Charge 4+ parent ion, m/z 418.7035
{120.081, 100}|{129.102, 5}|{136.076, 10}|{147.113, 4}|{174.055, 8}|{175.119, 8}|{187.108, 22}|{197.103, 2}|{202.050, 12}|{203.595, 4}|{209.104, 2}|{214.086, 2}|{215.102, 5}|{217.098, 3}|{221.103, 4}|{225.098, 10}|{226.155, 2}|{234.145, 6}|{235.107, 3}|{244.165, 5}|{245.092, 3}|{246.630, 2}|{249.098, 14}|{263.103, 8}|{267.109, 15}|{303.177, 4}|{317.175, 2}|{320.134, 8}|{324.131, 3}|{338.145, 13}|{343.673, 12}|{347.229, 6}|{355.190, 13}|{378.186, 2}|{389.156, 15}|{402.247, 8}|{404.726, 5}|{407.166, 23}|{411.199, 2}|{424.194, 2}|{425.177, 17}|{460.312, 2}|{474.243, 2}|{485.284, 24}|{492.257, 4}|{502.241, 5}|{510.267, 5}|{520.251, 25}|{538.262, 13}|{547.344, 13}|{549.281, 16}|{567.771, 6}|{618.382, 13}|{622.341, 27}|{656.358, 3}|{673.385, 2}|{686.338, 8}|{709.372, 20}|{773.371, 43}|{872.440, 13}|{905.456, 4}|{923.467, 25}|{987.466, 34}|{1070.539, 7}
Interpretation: EHASIFDVSHM[Oxidation]VQR
Confidence: 0.99
Next best: n/a
Modified residues: oxidation on M11 | Molecular formula: C71H110N22O23S | Monoisotopic mass: 1670.7835 Da | Matched intensity: 76% | From protein: Aminomethyltransferase (SMACR_04291, A0A8S9A1M3) | Residues: 116-129 | Precursor neutral mass: 1670.785 Da | Residues whose order the peaks leave open: E1-H2
Fragment annotation: 120.081: imm(F), 175.119: y1, 187.108: VS internal, 197.103: SH-CO internal, 209.104: HA internal, 215.102: DV internal, 225.098: SH internal, 235.107: FD-CO internal, 249.098: b2-H2O, 263.103: FD internal, 267.109: b2, 303.177: y2, 320.134: b3-H2O, 338.145: b3, 343.673: y5^2, 378.186: y6-H2O^2, 402.247: y3, 407.166: b4-H2O, 425.177: b4, 485.284: y4-CH4SO, 510.267: a5, 520.251: b5-H2O, 538.262: b5, 549.281: y4, 567.771: y9^2, 622.341: y5-CH4SO, 686.338: y5, 709.372: y6-CH4SO, 773.371: y6, 872.440: y7, 923.467: y8-CH4SO, 987.466: y8, 1070.539: y9-CH4SO

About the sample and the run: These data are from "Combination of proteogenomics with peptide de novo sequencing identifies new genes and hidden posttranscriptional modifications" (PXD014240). The sample comes from Sordaria macrospora. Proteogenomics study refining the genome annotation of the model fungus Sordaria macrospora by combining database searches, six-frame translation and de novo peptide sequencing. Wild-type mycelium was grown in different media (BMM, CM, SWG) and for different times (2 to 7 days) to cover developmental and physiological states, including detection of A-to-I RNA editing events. Sample conditions: strain: R19027 (wild type); genotype: wild type; genome: PRJNA391581; material: mycelium; time: 7 days; medium: BMM liquid medium; method: trypsin digestion, pH 8. Protease for the digest: trypsin.